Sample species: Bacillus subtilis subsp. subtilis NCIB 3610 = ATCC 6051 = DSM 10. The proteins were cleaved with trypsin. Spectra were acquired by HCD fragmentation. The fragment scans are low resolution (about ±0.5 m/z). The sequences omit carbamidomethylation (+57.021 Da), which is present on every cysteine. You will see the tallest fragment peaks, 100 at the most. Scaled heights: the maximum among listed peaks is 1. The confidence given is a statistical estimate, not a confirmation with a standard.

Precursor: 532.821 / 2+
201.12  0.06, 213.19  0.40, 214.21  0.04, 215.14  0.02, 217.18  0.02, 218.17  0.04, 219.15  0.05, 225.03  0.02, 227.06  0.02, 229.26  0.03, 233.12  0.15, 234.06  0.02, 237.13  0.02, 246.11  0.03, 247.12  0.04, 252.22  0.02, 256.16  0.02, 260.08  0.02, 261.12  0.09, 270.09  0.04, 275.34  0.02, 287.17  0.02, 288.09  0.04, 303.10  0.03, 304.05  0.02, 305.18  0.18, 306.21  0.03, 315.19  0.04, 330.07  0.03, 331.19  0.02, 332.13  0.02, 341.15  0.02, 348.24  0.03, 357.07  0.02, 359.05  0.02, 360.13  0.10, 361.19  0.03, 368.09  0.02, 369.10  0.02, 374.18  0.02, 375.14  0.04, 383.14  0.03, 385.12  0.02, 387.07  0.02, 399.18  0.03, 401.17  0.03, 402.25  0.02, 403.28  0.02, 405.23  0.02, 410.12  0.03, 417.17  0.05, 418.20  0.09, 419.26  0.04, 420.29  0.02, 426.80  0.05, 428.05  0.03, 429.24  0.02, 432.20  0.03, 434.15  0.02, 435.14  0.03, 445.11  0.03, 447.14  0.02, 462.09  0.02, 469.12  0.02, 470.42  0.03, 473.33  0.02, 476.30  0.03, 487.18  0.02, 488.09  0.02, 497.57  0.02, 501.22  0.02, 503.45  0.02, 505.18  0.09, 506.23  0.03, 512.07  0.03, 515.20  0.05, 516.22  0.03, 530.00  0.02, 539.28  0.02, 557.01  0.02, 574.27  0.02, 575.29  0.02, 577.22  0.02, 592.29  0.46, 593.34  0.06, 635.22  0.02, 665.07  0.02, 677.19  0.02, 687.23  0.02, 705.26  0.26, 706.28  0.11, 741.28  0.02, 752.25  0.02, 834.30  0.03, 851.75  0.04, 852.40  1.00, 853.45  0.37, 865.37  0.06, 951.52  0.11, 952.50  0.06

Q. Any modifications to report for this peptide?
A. The answer is no.

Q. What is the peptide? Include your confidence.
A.
1) IVFLSSISAK - 0.99

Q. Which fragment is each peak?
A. b2 at 213.19; y2 at 218.17; y3 at 305.18; b3 at 360.13; b3+i at 361.19; y4-NH3 at 401.17; y4 at 418.20; y5-H2O at 487.18; y5 at 505.18; y5+i at 506.23; y6-H2O at 574.27; y6 at 592.29; y6+i at 593.34; y7 at 705.26; y7+i at 706.28; y8 at 852.40; y8+i at 853.45; y9 at 951.52; y9+i at 952.50

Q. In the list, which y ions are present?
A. y2, y3, y4, y5, y6, y7, y8 and y9.

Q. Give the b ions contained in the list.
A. b2 and b3.